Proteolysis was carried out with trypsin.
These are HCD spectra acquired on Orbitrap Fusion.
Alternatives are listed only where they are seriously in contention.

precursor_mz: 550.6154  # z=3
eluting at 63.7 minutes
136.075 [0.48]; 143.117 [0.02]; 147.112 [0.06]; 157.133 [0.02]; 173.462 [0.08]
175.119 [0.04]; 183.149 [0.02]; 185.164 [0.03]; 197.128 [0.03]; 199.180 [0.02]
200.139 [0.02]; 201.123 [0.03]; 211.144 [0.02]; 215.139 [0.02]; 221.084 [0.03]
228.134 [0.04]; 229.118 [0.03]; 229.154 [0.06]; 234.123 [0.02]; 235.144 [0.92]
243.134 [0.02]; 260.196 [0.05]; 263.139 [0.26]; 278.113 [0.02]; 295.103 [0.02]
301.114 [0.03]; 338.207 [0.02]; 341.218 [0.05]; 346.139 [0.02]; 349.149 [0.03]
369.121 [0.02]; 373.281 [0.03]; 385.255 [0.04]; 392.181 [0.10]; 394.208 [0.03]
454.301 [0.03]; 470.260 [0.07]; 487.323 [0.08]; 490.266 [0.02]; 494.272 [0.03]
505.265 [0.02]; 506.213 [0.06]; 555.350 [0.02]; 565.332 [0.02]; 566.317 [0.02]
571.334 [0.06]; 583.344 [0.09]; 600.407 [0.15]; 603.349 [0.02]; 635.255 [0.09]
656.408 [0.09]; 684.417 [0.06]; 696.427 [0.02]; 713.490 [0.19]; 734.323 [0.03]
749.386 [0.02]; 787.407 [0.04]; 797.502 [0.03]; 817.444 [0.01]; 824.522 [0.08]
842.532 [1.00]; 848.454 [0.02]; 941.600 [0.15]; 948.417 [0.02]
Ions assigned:
136.08,imm(Y)
635.26,y5
506.21,y4
175.12,y1
185.16,a2
734.32,y6
490.27,b4
603.35,b5
948.42,y8
817.44,b7
Proposed peptides:
#1 IVYNLVDVVEGNC[Carbamidomethyl]R (0.99)
Chemical formula: C71H116N20O23S | Calculated monoisotopic mass: 1648.8243 Da | Share of listed intensity explained: 15% | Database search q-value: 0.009 | Residues whose order the peaks leave open: I1-N4, G11-C13